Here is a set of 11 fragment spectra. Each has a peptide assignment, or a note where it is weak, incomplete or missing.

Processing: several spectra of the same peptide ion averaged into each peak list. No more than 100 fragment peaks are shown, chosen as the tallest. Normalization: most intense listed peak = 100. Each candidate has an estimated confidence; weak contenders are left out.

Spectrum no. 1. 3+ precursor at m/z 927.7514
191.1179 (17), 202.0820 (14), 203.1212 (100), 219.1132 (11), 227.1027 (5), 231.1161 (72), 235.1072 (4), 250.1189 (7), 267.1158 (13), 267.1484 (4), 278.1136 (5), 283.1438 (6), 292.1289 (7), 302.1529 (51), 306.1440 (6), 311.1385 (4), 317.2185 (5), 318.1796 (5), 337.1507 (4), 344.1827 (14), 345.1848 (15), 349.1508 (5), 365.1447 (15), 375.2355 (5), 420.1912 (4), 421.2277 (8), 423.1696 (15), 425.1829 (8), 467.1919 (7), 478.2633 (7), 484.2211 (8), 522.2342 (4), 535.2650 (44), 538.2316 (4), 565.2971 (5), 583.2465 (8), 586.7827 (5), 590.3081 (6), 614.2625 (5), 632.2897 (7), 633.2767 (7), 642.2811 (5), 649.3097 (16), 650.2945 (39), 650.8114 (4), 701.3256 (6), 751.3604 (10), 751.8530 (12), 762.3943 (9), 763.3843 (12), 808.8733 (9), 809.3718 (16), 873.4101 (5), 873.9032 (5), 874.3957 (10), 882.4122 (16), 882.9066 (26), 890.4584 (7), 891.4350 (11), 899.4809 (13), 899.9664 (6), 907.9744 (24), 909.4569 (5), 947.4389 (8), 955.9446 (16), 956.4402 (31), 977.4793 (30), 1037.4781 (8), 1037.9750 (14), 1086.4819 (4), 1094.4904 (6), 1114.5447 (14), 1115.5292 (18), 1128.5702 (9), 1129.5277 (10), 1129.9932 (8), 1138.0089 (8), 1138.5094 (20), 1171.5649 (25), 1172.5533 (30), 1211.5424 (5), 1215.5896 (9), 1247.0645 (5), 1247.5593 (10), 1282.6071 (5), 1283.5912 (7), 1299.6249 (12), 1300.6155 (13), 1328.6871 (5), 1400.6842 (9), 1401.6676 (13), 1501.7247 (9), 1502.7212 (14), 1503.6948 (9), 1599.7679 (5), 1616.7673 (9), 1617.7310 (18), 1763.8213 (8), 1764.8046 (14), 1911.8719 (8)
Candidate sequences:
1. MVAFSNYFFDTTQGHSQIN(deam)GC(cam)TVR (prob. 0.35)
2. MVAFSNYFFDTTQGHSQ(deam)INGC(cam)TVR (prob. 0.25)
3. MVAFSNYFFDTTQ(deam)GHSQINGC(cam)TVR (prob. 0.15)
4. MVAFSNYFFDTTQGHSQINGC(cam)TVR(cit) (prob. 0.15)
From protein: Tryptophanase (tnaA, P0A853) | Location: 128-151 | Protein's organism: Escherichia coli
Matched peaks (first sequence): 375.2355 y(3); 535.2650 y(4); 1172.5533 y(10); 586.7827 y(10)++; 231.1161 b(2); 302.1529 b(3); 650.2945 b(6); 873.9032 b(15)++; 1037.9750 b(18)++; 1211.5424 y(11)-H2O; 632.2897 b(6)-H2O; 633.2767 b(6)-NH3; 1086.4819 b(19)-H2O++; 203.1212 a(2); 306.1440 AFS internal; 318.1796 VAF internal; 349.1508 FSN internal; 365.1447 SNY internal; 420.1912 AFSN internal; 425.1829 NYF internal; 874.3957 b(15)++ M+1

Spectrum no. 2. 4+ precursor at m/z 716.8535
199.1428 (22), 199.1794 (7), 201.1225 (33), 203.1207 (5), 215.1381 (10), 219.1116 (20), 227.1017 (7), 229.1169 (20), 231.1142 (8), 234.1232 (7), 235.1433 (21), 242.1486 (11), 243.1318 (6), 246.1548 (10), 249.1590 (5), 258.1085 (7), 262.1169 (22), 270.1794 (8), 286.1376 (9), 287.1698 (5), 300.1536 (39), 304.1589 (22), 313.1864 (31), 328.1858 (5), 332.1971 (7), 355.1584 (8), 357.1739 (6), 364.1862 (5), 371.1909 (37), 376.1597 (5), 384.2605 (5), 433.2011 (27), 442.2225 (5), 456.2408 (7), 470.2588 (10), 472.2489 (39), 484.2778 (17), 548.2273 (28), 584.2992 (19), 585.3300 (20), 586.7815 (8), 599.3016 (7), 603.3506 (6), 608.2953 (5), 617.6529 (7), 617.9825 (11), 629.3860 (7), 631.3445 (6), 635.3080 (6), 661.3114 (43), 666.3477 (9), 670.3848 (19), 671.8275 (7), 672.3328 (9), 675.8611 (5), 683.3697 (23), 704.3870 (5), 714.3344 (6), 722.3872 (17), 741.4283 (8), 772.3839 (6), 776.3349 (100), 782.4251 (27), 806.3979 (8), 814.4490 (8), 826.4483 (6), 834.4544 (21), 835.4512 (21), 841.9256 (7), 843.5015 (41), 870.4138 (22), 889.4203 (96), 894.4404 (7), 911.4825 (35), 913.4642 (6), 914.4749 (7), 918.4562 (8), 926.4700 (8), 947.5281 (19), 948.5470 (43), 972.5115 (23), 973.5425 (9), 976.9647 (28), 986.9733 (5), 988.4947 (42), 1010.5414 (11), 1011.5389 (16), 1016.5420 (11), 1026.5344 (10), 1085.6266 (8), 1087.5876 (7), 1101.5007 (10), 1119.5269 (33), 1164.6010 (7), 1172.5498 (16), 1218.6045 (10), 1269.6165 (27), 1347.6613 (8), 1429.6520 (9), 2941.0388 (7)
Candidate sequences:
1. FAIIDAVNGEEYLSGLAECFHLPEAR (prob. 0.90)
Explained intensity: 12% | Bonds covered: 11 of 25 | From protein: Acetate kinase (ackA, P0A6A3) | Location: 18-43 | Protein's organism: Escherichia coli
Matched peaks: 246.1548 y(2); 472.2489 y(4); 585.3300 y(5); 722.3872 y(6); 1101.5007 y(9); 1172.5498 y(10); 586.7815 y(10)++; 671.8275 y(12)++; 1429.6520 y(13); 219.1116 b(2); 332.1971 b(3); 631.3445 b(6); 704.3870 y(6)-H2O; 826.4483 b(8)-H2O; 603.3506 a(6); 672.3328 y(12)++ M+1

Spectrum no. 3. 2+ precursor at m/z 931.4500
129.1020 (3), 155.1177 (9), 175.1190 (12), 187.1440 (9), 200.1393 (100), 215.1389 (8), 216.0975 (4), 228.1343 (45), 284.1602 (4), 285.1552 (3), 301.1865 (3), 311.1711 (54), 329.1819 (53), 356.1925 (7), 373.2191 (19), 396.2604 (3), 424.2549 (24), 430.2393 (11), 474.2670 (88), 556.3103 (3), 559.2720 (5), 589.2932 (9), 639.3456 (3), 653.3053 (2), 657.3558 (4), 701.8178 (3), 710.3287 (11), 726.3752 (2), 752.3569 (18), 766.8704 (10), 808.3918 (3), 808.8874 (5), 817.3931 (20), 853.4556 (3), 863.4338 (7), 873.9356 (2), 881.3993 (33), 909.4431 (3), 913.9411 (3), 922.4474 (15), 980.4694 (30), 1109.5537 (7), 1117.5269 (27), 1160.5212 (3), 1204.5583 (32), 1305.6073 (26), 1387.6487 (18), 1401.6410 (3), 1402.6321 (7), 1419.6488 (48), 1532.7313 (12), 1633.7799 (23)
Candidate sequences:
1. (cm)-GITINTSHVEYDTPTR (prob. 0.99)
Explained intensity: 87% | Bonds covered: 14 of 15
Matched peaks: 175.1190 y(1); 373.2191 y(3); 474.2670 y(4); 589.2932 y(5); 752.3569 y(6); 881.3993 y(7); 980.4694 y(8); 1117.5269 y(9); 559.2720 y(9)++; 1204.5583 y(10); 1305.6073 y(11); 653.3053 y(11)++; 1419.6488 y(12); 710.3287 y(12)++; 1532.7313 y(13); 766.8704 y(13)++; 1633.7799 y(14); 817.3931 y(14)++; 873.9356 y(15)++; 356.1925 y(3)-NH3; 1401.6410 y(12)-H2O; 1402.6321 y(12)-NH3; 701.8178 y(12)-NH3++; 808.3918 y(14)-H2O++; 808.8874 y(14)-NH3++; 922.4474 prec-H2O++; 187.1440 IT-CO internal; 200.1393 IN-CO internal; 215.1389 IT internal; 216.0975 NT internal; 228.1343 IN internal; 311.1711 TIN-H2O internal; 329.1819 TIN internal

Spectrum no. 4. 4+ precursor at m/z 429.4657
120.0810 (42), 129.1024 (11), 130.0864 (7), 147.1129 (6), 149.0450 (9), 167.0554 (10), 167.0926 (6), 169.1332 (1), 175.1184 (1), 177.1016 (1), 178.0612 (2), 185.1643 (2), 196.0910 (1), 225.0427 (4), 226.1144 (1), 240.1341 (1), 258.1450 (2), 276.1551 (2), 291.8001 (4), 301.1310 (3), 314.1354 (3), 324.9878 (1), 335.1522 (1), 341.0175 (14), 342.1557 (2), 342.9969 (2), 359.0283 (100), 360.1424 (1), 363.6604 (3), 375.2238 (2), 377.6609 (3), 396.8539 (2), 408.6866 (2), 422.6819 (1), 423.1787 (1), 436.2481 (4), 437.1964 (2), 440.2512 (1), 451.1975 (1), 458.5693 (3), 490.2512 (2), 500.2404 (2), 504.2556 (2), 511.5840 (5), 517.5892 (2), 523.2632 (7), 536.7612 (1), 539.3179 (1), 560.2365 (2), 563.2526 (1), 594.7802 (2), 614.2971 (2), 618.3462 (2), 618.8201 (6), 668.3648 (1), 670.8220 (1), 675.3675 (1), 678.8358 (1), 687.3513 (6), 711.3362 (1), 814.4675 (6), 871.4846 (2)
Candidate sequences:
1. FGHHGGNHPVK(cam)DVEK (prob. 0.55)
2. FGHHGGNH(cam)PVKDVEK (prob. 0.35)
From protein: Carbamoyl phosphate synthase small chain (carA, P0A6F1) | Location: 288-302 | Protein's organism: Escherichia coli
Matched peaks (first sequence): 147.1129 y(1); 276.1551 y(2); 375.2238 y(3); 490.2512 y(4); 675.3675 y(5); 871.4846 y(7); 436.2481 y(7)++; 618.8201 y(11)++; 687.3513 y(12)++; 458.5693 y(12)+++; 504.2556 y(13)+++; 523.2632 y(14)+++; 342.1557 b(3); 422.6819 b(8)++; 670.8220 b(12)++; 129.1024 y(1)-H2O; 130.0864 y(1)-NH3; 258.1450 y(2)-H2O; 678.8358 y(12)-NH3++; 177.1016 a(2); 120.0810 imm. F

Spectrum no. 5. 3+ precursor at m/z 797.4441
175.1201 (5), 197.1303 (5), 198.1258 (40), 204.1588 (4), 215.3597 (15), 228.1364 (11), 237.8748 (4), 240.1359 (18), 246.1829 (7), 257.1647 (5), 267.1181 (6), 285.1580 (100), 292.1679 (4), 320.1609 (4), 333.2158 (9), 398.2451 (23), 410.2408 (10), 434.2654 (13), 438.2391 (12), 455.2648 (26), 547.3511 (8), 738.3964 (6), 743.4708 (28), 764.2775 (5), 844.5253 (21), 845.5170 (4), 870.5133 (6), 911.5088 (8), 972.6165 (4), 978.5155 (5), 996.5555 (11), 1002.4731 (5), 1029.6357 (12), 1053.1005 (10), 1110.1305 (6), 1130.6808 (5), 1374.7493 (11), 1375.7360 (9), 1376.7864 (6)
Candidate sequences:
1. (cm)-INLGIGVYKDETGKTPVLTSVK (prob. 0.99)
Explained intensity: 64% | Bonds covered: 14 of 21 | From protein: Aspartate aminotransferase (aspC, P00509) | Location: 29-50 | Protein's organism: Escherichia coli
Matched peaks: 246.1829 y(2); 333.2158 y(3); 434.2654 y(4); 547.3511 y(5); 743.4708 y(7); 844.5253 y(8); 972.6165 y(9); 1029.6357 y(10); 1130.6808 y(11); 1374.7493 y(13); 911.5088 y(17)++; 996.5555 y(19)++; 1053.1005 y(20)++; 1110.1305 y(21)++; 438.2391 b(4)-H2O; 228.1364 GIG internal; 285.1580 NLG internal; 320.1609 GVY internal; 398.2451 NLGI internal; 845.5170 y(8) M+1; 1375.7360 y(13) M+1

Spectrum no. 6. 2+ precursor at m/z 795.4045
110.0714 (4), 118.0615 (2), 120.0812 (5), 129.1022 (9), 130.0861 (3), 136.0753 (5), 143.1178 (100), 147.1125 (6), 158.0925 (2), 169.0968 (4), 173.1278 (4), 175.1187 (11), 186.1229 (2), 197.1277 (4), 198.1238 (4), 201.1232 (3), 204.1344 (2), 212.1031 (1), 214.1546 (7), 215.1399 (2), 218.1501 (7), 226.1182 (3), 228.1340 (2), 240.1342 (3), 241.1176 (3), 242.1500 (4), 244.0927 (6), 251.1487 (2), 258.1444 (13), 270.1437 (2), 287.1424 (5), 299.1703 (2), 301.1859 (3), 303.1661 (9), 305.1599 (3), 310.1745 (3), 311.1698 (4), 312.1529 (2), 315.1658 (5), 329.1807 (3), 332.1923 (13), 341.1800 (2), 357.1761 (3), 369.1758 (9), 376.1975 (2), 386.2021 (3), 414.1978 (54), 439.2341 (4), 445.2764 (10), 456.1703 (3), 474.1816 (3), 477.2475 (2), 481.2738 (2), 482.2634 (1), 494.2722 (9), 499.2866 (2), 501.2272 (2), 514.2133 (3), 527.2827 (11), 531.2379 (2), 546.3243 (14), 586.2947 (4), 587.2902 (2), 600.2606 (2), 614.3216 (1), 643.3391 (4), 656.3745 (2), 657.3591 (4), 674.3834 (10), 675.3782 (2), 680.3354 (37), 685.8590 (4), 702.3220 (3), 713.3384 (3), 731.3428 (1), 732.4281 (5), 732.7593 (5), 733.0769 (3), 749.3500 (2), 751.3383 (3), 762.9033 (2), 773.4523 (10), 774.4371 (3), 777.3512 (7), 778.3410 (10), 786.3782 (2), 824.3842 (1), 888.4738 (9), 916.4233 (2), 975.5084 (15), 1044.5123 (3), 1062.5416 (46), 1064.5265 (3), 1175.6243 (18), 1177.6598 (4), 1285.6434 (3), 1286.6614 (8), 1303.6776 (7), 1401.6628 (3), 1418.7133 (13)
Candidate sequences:
1. (cm)-IDQLSSDVQTLNAK (prob. 0.99)
Explained intensity: 34% | Bonds covered: 13 of 13 | From protein: Major outer membrane lipoprotein Lpp (lpp, P69776) | Location: 27-40 | Protein's organism: Escherichia coli
Matched peaks: 147.1125 y(1); 218.1501 y(2); 332.1923 y(3); 445.2764 y(4); 546.3243 y(5); 674.3834 y(6); 773.4523 y(7); 888.4738 y(8); 975.5084 y(9); 1062.5416 y(10); 1175.6243 y(11); 1303.6776 y(12); 1418.7133 y(13); 702.3220 b(6); 916.4233 b(8); 129.1022 y(1)-H2O; 130.0861 y(1)-NH3; 201.1232 y(2)-NH3; 315.1658 y(3)-NH3; 656.3745 y(6)-H2O; 657.3591 y(6)-NH3; 1286.6614 y(12)-NH3; 643.3391 y(12)-H2O++; 299.1703 LNA internal; 311.1698 QLS-H2O internal; 329.1807 QLS internal; 357.1761 DQL internal; 675.3782 y(6) M+1

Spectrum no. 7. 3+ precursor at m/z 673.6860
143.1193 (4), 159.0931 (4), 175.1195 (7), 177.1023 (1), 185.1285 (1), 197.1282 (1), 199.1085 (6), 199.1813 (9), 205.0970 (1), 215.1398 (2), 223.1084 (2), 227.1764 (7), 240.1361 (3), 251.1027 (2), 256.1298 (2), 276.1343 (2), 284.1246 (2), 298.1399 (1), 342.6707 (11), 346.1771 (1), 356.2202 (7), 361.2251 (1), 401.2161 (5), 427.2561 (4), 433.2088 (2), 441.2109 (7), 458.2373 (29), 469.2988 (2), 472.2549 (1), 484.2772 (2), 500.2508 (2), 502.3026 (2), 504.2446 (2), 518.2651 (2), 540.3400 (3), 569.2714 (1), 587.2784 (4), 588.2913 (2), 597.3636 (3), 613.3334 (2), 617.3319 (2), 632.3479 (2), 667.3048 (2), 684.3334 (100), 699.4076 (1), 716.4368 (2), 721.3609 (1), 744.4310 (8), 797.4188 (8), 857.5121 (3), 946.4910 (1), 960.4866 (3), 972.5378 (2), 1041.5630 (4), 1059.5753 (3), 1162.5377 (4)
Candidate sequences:
1. ILELAGFLDSYIPEPE(cam)R (prob. 0.95)
2. ILELAGFLDSYIPE(cam)PER (prob. 0.05)
Explained intensity: 84% | Bonds covered: 14 of 16
Matched peaks (first sequence): 175.1195 y(1); 458.2373 y(3); 587.2784 y(4); 684.3334 y(5); 342.6707 y(5)++; 797.4188 y(6); 960.4866 y(7); 1162.5377 y(9); 227.1764 b(2); 356.2202 b(3); 469.2988 b(4); 540.3400 b(5); 597.3636 b(6); 744.4310 b(7); 857.5121 b(8); 972.5378 b(9); 1059.5753 b(10); 441.2109 y(3)-NH3; 569.2714 y(4)-H2O; 667.3048 y(5)-NH3; 1041.5630 b(10)-H2O; 199.1813 a(2); 716.4368 a(7); 177.1023 GF-CO internal; 185.1285 LA internal; 205.0970 GF internal; 223.1084 SY-CO internal; 251.1027 SY internal; 256.1298 PE(cam)-CO internal; 276.1343 AGF internal; 284.1246 PE(cam) internal; 427.2561 LELA internal; 433.2088 GFLD internal; 588.2913 y(4) M+1

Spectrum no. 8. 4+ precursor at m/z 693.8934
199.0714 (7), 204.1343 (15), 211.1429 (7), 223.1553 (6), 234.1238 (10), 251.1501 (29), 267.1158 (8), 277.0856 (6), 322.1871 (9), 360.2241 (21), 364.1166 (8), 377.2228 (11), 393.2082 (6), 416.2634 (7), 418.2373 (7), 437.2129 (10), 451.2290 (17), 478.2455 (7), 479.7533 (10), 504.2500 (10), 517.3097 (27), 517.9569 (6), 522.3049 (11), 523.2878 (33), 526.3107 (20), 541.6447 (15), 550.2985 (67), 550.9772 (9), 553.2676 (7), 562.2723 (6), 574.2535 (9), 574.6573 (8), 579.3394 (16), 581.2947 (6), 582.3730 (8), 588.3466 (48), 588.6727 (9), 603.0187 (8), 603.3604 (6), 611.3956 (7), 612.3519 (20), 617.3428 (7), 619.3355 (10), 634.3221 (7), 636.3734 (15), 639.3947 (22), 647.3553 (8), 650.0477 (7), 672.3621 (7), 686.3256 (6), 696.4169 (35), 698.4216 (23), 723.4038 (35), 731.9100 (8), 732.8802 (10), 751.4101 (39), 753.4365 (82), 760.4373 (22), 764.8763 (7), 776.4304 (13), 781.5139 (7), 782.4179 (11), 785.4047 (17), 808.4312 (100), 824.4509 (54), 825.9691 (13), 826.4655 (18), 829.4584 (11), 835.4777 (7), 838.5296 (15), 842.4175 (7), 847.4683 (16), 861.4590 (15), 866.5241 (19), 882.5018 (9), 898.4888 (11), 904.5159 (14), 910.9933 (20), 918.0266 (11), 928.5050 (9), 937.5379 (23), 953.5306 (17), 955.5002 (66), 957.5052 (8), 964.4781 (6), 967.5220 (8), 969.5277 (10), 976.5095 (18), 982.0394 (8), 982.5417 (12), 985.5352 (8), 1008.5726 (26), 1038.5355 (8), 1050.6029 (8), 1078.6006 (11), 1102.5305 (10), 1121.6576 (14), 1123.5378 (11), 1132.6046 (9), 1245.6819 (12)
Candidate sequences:
1. ARIAGINIPDHK(cm)HAVIALTSIYGVGK (prob. 0.90)
Explained intensity: 18% | Bonds covered: 12 of 25 | From protein: Small ribosomal subunit protein uS13 (rpsM, P0A7S9) | Location: 2-27 | Protein's organism: Escherichia coli
Matched peaks: 204.1343 y(2); 360.2241 y(4); 523.2878 y(5); 636.3734 y(6); 723.4038 y(7); 824.4509 y(8); 937.5379 y(9); 1008.5726 y(10); 1121.6576 y(11); 982.5417 y(18)++; 582.3730 b(6); 696.4169 b(7)

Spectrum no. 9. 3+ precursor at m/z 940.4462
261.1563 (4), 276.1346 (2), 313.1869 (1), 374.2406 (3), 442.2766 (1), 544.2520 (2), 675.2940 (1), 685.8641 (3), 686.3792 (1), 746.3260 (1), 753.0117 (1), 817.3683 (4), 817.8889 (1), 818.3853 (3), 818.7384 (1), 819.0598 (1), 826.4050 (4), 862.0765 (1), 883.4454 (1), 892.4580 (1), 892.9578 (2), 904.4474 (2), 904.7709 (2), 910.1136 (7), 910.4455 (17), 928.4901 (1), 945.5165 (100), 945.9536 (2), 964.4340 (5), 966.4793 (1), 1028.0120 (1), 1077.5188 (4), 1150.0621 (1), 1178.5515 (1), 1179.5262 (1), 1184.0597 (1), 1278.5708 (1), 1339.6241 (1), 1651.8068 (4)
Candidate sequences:
1. GAFAM(carb)GGMAAFIPSKDEEHNNQVLNK (prob. 0.90)
Explained intensity: 11% | Bonds covered: 6 of 25 | From protein: Malate synthase A (aceB, P08997) | Location: 323-348 | Protein's organism: Escherichia coli
Matched peaks: 261.1563 y(2); 374.2406 y(3); 1339.6241 y(11); 1651.8068 y(14); 826.4050 y(14)++; 1150.0621 y(21)++; 276.1346 b(3); 817.8889 y(14)-NH3++; 818.3853 y(14)-NH3++ M+1

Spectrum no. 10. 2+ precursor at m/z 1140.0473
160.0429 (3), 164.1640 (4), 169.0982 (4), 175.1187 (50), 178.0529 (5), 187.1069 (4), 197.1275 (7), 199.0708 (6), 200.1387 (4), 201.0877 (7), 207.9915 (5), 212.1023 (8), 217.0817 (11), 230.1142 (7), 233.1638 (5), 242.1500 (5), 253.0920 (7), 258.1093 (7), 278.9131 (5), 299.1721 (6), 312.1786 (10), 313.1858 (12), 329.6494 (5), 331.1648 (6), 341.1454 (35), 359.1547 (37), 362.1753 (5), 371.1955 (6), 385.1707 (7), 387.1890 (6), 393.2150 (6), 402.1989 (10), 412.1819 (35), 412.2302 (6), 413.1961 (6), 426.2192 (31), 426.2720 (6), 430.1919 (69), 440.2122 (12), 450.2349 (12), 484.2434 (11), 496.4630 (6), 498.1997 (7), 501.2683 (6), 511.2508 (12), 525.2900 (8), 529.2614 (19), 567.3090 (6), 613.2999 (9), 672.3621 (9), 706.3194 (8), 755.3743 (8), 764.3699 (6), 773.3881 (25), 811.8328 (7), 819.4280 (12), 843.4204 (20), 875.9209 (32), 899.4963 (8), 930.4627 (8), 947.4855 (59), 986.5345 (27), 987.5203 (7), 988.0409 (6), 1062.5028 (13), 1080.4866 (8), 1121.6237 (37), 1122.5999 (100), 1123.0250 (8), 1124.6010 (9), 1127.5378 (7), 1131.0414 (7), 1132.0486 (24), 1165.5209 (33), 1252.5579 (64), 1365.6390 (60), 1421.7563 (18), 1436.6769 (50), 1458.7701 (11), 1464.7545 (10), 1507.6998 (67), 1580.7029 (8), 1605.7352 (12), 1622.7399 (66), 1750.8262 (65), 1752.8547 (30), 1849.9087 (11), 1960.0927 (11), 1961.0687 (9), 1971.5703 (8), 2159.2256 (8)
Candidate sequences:
1. AASEAVKDAALSCDQFFVNHR (prob. 0.99)
Explained intensity: 62% | Bonds covered: 18 of 20 | From protein: Small ribosomal subunit protein uS2 (rpsB, P0A7V0) | Location: 75-95 | Protein's organism: Escherichia coli
Matched peaks: 175.1187 y(1); 312.1786 y(2); 426.2192 y(3); 525.2900 y(4); 672.3621 y(5); 819.4280 y(6); 947.4855 y(7); 1062.5028 y(8); 1165.5209 y(9); 1252.5579 y(10); 1365.6390 y(11); 1436.6769 y(12); 1507.6998 y(13); 1622.7399 y(14); 1750.8262 y(15); 875.9209 y(15)++; 1849.9087 y(16); 230.1142 b(3); 359.1547 b(4); 430.1919 b(5); 529.2614 b(6); 843.4204 b(9); 930.4627 y(7)-NH3; 212.1023 b(3)-H2O; 341.1454 b(4)-H2O; 412.1819 b(5)-H2O; 511.2508 b(6)-H2O; 331.1648 a(4); 402.1989 a(5); 501.2683 a(6); 1131.0414 prec-H2O++; 199.0708 SE-H2O internal; 201.0877 EA internal; 217.0817 SE internal; 258.1093 DAA internal; 371.1955 DAAL internal; 387.1890 SEAV internal

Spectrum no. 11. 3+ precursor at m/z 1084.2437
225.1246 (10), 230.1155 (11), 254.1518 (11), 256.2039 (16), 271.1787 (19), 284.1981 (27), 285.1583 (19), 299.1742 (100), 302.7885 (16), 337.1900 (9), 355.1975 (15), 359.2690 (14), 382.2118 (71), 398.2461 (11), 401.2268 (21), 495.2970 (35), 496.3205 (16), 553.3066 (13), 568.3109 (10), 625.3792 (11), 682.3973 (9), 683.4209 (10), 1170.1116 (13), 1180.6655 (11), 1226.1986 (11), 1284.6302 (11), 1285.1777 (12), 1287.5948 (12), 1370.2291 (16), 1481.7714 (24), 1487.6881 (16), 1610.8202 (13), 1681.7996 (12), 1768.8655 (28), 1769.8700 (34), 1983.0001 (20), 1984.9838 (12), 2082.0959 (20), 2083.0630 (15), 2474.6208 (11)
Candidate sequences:
1. (cam)-LQTLGLTQGTVVTISAEGEDEQKAVEHLVK (prob. 0.90)
Explained intensity: 68% | Bonds covered: 14 of 29 | From protein: Phosphocarrier protein HPr (ptsH, P0AA04) | Location: 50-79 | Protein's organism: Escherichia coli
Matched peaks: 359.2690 y(3); 496.3205 y(4); 625.3792 y(5); 398.2461 y(7)++; 1180.6655 y(10); 1481.7714 y(13); 1610.8202 y(14); 1681.7996 y(15); 1768.8655 y(16); 1983.0001 y(18); 2082.0959 y(19); 1170.1116 y(22)++; 1284.6302 y(24)++; 299.1742 b(2); 683.4209 b(6); 382.2118 b(3)-H2O; 495.2970 b(4)-H2O; 553.3066 b(5)-NH3; 271.1787 a(2); 230.1155 QT internal; 284.1981 LGL internal; 1769.8700 y(16) M+1

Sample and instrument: Taxonomy: Escherichia coli. Acquired with HCD fragmentation.